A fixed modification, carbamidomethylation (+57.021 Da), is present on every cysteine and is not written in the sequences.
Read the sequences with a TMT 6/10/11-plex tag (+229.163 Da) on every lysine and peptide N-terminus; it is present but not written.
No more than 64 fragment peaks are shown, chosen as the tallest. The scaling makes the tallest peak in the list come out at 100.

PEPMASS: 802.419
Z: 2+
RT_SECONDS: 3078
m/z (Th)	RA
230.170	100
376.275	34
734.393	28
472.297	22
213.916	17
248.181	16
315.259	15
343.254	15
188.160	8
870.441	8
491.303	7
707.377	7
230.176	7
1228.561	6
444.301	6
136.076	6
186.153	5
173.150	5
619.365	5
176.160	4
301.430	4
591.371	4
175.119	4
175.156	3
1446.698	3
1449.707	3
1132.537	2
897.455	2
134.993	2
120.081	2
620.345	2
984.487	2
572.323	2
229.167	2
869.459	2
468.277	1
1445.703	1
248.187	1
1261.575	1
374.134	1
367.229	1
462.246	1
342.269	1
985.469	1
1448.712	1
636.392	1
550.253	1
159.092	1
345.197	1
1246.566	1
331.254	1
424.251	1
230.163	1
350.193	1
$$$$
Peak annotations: 376.275 [y1+], 491.303 [y2+], 620.345 [y3+], 707.377 [y4+], 870.441 [y5+], 985.469 [y6+], 1132.537 [y7+], 1261.575 [y8+], 343.254 [b1+], 472.297 [b2+], 619.365 [b3+], 734.393 [b4+], 897.455 [b5+], 984.487 [b6+], 1228.561 [b8+], 315.259 [a1+], 444.301 [a2+], 591.371 [a3+], 869.459 [a5+], 120.081 [immonium F], 136.076 [immonium Y], 230.170 [whole tag]
Best candidate: LEFDYSEDK
Estimated confidence: 99%
Elemental formula: C67[13C]8H112N12[15N]2O24
Residues the ladder does not order: none

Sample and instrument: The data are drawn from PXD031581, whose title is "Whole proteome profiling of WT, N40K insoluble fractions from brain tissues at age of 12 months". Species of origin: Mus musculus. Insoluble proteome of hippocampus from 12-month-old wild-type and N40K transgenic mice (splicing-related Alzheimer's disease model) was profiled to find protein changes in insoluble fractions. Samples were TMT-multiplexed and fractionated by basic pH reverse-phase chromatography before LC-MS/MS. Proteolysis was carried out with trypsin. MS/MS on Q Exactive HF, fragmentation by HCD.